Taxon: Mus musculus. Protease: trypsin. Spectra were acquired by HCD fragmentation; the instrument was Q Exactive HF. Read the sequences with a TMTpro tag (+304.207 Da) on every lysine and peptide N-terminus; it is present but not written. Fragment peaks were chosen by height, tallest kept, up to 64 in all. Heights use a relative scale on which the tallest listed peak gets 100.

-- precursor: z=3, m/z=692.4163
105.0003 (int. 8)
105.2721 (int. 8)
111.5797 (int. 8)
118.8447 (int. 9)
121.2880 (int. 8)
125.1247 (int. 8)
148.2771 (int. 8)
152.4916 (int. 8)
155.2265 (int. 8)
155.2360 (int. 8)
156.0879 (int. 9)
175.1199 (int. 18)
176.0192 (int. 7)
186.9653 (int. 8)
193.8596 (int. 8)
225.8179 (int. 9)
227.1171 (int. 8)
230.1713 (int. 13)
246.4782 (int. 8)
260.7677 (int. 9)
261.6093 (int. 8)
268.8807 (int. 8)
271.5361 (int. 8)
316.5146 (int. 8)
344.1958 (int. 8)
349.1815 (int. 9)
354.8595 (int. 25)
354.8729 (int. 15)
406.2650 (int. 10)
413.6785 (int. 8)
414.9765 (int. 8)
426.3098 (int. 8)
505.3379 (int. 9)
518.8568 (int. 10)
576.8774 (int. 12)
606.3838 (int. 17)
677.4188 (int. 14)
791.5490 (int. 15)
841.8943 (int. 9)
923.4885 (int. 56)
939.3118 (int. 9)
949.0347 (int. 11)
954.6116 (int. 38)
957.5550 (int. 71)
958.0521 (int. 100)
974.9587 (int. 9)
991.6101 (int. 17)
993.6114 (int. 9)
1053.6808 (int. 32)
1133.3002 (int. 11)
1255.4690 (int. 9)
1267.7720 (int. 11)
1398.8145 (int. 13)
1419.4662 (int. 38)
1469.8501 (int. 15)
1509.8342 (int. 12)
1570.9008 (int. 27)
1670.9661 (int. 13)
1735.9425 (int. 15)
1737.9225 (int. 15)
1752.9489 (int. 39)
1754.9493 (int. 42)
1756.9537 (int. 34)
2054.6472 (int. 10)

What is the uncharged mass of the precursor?
From (m/z − 1.00728) × 3 we get 2074.227 Da.

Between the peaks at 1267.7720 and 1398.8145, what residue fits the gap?
The residue mass of methionine (M) is 131.0405, which matches the gap of 131.0425.

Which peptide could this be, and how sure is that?
- TVTAMDVVYALKR, probability 0.99

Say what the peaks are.
923.4885 b6 | 954.6116 y5 | 1053.6808 y6 | 1570.9008 y11 | 175.1199 y1 | 606.3838 b3 | 1469.8501 y10 | 791.5490 y4 | 677.4188 b4 | 1398.8145 y9 | 576.8774 y7 2+ | 1267.7720 y8 | 406.2650 b1 | 505.3379 b2

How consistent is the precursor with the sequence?
Calc. m/z 692.4108, error +7.9 ppm.

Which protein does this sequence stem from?
Histone H4 (H4c1, P62806), residues 81 to 93 (shared; other genes: 1).